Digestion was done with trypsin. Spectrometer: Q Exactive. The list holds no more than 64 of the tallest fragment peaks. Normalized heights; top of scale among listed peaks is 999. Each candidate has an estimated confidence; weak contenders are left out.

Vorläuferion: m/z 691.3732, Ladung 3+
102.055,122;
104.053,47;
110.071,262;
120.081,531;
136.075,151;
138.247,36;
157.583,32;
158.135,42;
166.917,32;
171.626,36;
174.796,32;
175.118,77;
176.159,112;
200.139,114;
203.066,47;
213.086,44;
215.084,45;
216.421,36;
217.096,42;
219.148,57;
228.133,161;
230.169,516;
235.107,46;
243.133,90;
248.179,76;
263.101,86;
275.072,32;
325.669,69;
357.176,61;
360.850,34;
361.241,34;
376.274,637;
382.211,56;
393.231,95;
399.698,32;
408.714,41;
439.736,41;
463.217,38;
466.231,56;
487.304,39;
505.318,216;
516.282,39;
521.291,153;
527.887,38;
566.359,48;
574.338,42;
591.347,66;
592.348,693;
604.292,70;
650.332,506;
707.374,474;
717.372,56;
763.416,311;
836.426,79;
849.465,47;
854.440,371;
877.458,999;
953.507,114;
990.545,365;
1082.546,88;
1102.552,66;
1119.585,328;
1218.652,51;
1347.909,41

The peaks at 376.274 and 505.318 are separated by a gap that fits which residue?
The residue matching the gap of 129.044 is glutamate (E), residue mass 129.043.

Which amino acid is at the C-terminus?
K, lysine.

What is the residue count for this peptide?
It has 13 residues.

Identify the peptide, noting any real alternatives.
{"[+229.1629]-YQELNIEVFDSEK[+229.1629]": 0.99}

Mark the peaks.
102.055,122 imm E;
104.053,47 unassigned;
110.071,262 unassigned;
120.081,531 imm F;
136.075,151 imm Y;
138.247,36 unassigned;
157.583,32 unassigned;
158.135,42 unassigned;
166.917,32 unassigned;
171.626,36 unassigned;
174.796,32 unassigned;
175.118,77 unassigned;
176.159,112 unassigned;
200.139,114 internal-LN-28;
203.066,47 internal-DS;
213.086,44 unassigned;
215.084,45 unassigned;
216.421,36 unassigned;
217.096,42 unassigned;
219.148,57 unassigned;
228.133,161 internal-LN;
230.169,516 intact tag;
235.107,46 internal-FD-28;
243.133,90 internal-EL;
248.179,76 unassigned;
263.101,86 internal-FD;
275.072,32 unassigned;
325.669,69 unassigned;
357.176,61 internal-ELN;
360.850,34 unassigned;
361.241,34 unassigned;
376.274,637 y1;
382.211,56 unassigned;
393.231,95 b1;
399.698,32 unassigned;
408.714,41 unassigned;
439.736,41 unassigned;
463.217,38 unassigned;
466.231,56 unassigned;
487.304,39 y2-18;
505.318,216 y2;
516.282,39 unassigned;
521.291,153 b2;
527.887,38 unassigned;
566.359,48 unassigned;
574.338,42 y3-18;
591.347,66 unassigned;
592.348,693 y3;
604.292,70 unassigned;
650.332,506 b3;
707.374,474 y4;
717.372,56 unassigned;
763.416,311 b4;
836.426,79 y5-18;
849.465,47 a5;
854.440,371 y5;
877.458,999 b5;
953.507,114 y6;
990.545,365 b6;
1082.546,88 y7;
1102.552,66 b7-17;
1119.585,328 b7;
1218.652,51 b8;
1347.909,41 unassigned